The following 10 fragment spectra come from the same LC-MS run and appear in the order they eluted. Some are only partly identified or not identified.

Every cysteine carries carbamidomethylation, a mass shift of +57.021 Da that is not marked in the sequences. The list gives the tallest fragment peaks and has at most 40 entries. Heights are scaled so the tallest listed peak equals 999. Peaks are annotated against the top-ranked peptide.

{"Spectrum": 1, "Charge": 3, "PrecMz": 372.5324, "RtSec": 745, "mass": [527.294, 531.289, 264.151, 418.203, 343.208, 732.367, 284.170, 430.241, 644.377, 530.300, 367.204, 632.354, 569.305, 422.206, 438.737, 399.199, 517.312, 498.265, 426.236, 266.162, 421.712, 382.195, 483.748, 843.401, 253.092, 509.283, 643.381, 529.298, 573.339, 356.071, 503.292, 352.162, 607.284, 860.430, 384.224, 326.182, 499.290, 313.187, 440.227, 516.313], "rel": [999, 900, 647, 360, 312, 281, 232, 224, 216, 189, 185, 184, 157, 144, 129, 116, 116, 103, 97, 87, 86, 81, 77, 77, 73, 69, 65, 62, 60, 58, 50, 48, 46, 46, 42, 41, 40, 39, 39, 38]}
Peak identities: y2 +HK 284.170, y3 +D 399.199, y4 +V 498.265, y5 +A 569.305, y6 +Y 732.367, y7 +Q 860.430, b4 384.224, y2-H2O 266.162, y7-NH3 843.401, y7-H2O++ 421.712, y7-NH3++ 422.206, AIQ internal 313.187, VDH internal 352.162
Candidate: AAIQYAVDHK
ID confidence: 99%

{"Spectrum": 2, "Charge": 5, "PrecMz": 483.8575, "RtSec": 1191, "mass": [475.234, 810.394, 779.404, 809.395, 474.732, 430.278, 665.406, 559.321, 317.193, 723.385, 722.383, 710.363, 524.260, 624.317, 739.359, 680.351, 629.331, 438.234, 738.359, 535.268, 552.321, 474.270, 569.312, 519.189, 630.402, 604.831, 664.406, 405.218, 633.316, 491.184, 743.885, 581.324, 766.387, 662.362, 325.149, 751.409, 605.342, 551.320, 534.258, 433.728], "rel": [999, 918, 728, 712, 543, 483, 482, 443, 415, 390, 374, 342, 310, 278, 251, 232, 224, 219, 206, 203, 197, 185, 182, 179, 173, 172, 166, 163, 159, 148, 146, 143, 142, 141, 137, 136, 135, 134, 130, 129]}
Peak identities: y5 633.316, y13++ 743.885, y17+++ 629.331, y18+++ +V 662.362, y20^5 +TT 438.234
Candidate: DLTTVAEAKPHVVAHNVETVER
ID confidence: 60%
Another precursor seems to contribute: WGYELAAR [z=2] - y3 317.193, y4 430.278, y5 559.321, y6 722.383, y7 779.404

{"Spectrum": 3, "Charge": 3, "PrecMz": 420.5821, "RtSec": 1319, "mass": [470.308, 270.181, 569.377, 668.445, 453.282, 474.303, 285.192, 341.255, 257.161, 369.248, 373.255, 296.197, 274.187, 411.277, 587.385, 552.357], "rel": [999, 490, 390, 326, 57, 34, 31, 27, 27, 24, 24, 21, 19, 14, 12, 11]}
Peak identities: y4 474.303, y5 +L 587.385, y5-H2O 569.377, y5-H2O++ 285.192
Candidate: SKNELTLSVLR
ID confidence: 60%
Another precursor seems to contribute: GLVVPVVR [z=2] - b3 270.181, y2 274.187, b4 369.248, y3 373.255, y4 470.308, y6 668.445

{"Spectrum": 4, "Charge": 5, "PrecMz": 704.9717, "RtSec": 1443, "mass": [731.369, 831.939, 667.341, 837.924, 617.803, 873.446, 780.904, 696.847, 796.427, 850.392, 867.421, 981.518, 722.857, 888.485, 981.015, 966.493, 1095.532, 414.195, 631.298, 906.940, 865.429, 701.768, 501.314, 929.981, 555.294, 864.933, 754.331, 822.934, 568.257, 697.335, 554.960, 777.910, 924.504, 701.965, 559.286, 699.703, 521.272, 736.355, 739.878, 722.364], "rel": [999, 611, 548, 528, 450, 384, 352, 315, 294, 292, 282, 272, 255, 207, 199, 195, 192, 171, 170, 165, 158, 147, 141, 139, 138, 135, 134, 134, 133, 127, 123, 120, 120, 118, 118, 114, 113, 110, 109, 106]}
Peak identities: y4 501.314, y10++ 617.803, y11++ +V 667.341, y12++ +Q 731.369, y13++ +V 780.904, y14++ +N 837.924, y15++ +A 873.446, y16++ +L 929.981, b4 414.195, b8 754.331, b9 +I 867.421, b10 +V 966.493, b11 +E 1095.532, b15++ 739.878, b16++ +I 796.427, b17++ +A 831.939, b18++ +L 888.485, b20++ +AN 981.015, y12-H2O++ 722.364, y12-NH3++ 722.857, y15-NH3++ 864.933, b9-NH3 850.392, b17-H2O++ 822.934, y15-NH3++ isotope 865.429, b20++ isotope 981.518
Candidate: TPQSPEGGIVEKPGTIALANVQVVCAKCDKPTR
ID confidence: 90%
Taxon: Myxococcus xanthus

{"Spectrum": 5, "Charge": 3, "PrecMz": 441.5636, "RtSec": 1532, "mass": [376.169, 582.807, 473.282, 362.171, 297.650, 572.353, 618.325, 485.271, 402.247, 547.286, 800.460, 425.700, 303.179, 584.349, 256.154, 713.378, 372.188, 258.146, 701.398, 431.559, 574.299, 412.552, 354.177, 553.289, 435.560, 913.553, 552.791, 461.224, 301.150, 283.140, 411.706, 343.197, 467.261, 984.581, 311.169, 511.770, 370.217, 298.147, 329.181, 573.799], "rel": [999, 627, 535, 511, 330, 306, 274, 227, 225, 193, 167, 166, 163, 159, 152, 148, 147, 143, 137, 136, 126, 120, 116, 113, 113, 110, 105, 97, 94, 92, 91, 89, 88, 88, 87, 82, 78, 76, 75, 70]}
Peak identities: y2 +QR 303.179, y3 +V 402.247, y4 +A 473.282, b5++ 283.140, b8++ +VAD 425.700, b9++ +A 461.224, p-H2O+++ 435.560
Candidate: AVHQEVADAVQR
ID confidence: 90%
Taxon: Myxococcus xanthus

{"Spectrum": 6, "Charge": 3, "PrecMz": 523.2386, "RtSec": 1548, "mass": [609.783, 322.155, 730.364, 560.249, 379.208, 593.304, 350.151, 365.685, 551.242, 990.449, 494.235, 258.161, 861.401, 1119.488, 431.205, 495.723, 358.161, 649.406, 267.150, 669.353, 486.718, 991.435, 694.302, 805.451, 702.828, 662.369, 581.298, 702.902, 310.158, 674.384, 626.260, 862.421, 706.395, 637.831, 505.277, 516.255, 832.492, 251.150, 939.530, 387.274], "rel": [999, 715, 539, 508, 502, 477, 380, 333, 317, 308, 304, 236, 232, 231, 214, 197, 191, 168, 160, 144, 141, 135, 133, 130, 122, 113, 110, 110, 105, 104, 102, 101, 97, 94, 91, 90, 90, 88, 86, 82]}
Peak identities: y3 +GFR 379.208, y4 +D 494.235, y5 +V 593.304, y6 +H 730.364, y6++ 365.685, y7 +M 861.401, y7++ 431.205, y8 +E 990.449, y8++ 495.723, y9 +E 1119.488, y9++ 560.249, y10++ +V 609.783, y11++ +W 702.828, b2 +YW 350.151, y8-H2O++ 486.718, y9-H2O++ 551.242, y11-NH3++ 694.302, a2 322.155, VEE internal 358.161
Candidate: YWVEEMHVDGFR
ID confidence: 99%

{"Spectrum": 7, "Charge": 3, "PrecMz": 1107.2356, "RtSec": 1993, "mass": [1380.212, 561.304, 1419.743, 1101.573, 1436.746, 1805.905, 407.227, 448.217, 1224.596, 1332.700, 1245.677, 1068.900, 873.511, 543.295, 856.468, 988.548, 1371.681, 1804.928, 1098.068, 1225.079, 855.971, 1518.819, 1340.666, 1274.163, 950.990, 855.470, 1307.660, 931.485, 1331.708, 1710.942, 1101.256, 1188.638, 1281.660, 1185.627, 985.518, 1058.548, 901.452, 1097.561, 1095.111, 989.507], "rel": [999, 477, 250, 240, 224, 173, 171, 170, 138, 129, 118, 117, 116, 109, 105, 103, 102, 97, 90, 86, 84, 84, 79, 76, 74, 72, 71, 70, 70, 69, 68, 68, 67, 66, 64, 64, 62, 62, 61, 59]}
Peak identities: y8 873.511, y9 +D 988.548, y11 +SI 1188.638, y12 +G 1245.677, y13 +S 1332.700, y14 +S 1419.743, y15 +V 1518.819, y24++ 1274.163, y26++ +PD 1380.212, y27++ +L 1436.746, y30+++ +GFK 1068.900, b4 448.217, b5 +L 561.304, b16++ 901.452, b17++ +V 950.990, y26-NH3++ 1371.681, b5-H2O 543.295, p-NH3+++ 1101.573
Candidate: DGFKLPDETEGKIEELVSSGSIDSIRPTATK
ID confidence: 90%
Taxon: Myxococcus xanthus

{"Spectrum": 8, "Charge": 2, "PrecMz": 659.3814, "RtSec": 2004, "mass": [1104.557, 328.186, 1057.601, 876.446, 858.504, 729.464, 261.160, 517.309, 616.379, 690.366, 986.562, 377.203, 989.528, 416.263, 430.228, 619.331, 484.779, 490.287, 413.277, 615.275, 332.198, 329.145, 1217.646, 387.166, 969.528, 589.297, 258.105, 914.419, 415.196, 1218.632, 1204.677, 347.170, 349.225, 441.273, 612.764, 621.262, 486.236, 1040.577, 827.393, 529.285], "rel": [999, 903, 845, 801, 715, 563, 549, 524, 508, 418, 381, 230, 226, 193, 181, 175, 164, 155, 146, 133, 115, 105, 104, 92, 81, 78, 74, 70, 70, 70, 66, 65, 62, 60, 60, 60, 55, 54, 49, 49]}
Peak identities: y4 416.263, y5 +T 517.309, y6 +V 616.379, y7 +L 729.464, y8 +E 858.504, y9 +Q 986.562, y10 +A 1057.601, y11 +F 1204.677, b2 +LF 261.160, b3 +A 332.198, b5 +QE 589.297, y9-NH3 969.528, y9-H2O++ 484.779, y10-NH3 1040.577, AQE internal 329.145, FAQ internal 347.170
Candidate: LFAQELVTGLAR
ID confidence: 99%
Another precursor seems to contribute: VIDIWAEITEK [z=2] - b3 328.186, y3 377.203, b4 441.273, y4 490.287, y5 619.331, y6 690.366, y7 876.446, y8 989.528, y9 1104.557, y10 1217.646

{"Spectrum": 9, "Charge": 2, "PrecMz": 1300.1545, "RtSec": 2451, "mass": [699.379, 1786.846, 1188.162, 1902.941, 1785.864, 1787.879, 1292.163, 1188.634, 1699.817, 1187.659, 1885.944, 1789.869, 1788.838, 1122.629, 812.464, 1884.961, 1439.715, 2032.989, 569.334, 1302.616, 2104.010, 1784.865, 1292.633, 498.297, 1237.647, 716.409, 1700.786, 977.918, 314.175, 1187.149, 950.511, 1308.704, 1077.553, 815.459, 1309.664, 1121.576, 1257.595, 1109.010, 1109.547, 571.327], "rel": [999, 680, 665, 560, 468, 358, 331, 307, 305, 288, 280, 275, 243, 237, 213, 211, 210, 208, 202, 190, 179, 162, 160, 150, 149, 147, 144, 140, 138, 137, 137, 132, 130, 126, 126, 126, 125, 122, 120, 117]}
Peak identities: y6 699.379, y7 +L 812.464, y16 1784.865, b5 498.297, b6 +A 569.334, b7 +F 716.409, b8 +V 815.459, b12 1292.633, b17 1787.879, LAE internal 314.175
Candidate: ALAELAFVSCVMADTAHLPAEQVR
ID confidence: 90%
Taxon: Myxococcus xanthus

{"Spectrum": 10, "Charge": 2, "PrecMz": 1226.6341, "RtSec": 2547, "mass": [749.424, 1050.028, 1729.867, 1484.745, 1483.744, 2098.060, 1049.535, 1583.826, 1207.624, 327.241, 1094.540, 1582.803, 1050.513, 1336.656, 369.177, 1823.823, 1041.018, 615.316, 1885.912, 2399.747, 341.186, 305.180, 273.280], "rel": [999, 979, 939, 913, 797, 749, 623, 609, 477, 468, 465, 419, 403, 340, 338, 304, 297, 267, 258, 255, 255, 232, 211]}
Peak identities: y3 +ASK 305.180, y7 749.424, y10 +DTE 1094.540, y11 +L 1207.624, y12 +E 1336.656, y13 +F 1483.744, y14 +V 1582.803, y15 +F 1729.867, y19 2098.060, y19++ 1049.535, y19-NH3++ 1041.018, PDGV internal 369.177, PDGVFV internal 615.316, y19++ isotope 1050.028, y13 isotope 1484.745
Candidate: ALGLPDGVFVFELDTEPLYAASK
ID confidence: 90%
Taxon: Myxococcus xanthus

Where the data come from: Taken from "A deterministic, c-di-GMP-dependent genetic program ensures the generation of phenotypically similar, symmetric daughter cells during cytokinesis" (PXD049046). This one is from Myxococcus xanthus. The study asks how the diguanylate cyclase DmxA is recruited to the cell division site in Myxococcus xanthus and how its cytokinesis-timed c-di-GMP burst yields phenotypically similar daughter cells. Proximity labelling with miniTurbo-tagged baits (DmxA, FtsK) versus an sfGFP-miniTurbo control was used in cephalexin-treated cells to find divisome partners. Proteins were cut into peptides with trypsin. MS/MS on Orbitrap Exploris 480, fragmentation by HCD.